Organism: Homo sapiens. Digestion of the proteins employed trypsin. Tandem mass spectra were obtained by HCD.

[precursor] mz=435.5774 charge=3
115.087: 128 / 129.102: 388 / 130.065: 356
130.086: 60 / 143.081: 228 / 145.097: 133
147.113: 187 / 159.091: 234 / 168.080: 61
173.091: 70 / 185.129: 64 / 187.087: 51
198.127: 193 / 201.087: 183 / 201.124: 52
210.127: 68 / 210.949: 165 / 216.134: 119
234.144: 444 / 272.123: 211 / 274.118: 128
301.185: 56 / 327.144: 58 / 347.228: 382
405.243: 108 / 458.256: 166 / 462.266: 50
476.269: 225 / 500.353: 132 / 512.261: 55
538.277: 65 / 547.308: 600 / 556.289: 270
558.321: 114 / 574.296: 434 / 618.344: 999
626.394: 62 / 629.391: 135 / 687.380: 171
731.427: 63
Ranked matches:
* KTASWLAAELSK (very high, 99%)
Calculated mass: 1303.7136 Da
Error: -2.5 ppm
Neutral mass: 1303.710 Da
Residues the ladder does not order: K1-A3, S4-W5
Matched peaks:
618.344,y6
547.308,y5
234.144,y2
574.296,b5
129.102,y1-H2O
347.228,y3
556.289,b5-H2O
159.091,imm. W
143.081,internal-AA
476.269,y4
272.123,internal-AAE
147.113,y1
201.087,internal-AE
687.380,b6
458.256,y4-H2O
145.097,internal-TA-CO
115.087,internal-AA-CO
274.118,internal-SW
216.134,y2-H2O
173.091,internal-TA
185.129,internal-LA
731.427,y7
130.086,y1-NH3
301.185,b3
201.124,internal-LS